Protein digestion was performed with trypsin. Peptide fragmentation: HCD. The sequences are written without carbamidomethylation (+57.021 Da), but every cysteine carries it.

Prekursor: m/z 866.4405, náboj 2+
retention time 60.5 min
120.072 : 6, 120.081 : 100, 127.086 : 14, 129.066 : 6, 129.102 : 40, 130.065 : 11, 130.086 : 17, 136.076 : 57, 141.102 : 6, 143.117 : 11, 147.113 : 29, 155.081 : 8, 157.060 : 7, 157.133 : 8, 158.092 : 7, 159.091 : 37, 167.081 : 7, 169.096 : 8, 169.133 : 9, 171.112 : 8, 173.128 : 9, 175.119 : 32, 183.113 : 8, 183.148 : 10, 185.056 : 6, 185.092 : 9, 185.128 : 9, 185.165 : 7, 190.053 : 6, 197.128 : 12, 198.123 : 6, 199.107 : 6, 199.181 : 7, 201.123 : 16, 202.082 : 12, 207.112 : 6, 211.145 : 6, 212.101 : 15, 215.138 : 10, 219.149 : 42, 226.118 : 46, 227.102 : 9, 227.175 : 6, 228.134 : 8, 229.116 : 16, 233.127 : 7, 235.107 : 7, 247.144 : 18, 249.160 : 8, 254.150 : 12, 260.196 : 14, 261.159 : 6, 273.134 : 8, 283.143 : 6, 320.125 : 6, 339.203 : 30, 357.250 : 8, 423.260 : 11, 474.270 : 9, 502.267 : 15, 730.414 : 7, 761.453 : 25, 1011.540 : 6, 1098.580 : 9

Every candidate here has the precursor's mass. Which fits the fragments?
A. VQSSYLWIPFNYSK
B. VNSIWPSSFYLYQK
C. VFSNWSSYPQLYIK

Option C.

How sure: secure
Assignments: 120.081 [Imm-F] | 129.102 [y1-H2O] | 130.086 [y1-NH3] | 136.076 [Imm-Y] | 147.113 [y1] | 159.091 [Imm-W] | 219.149 [a2] | 247.144 [b2] | 260.196 [y2] | 339.203 [int(PQL)] | 423.260 [y3] | 502.267 [int(YPQL)] | 761.453 [y6] | 1011.540 [y8] | 1098.580 [y9]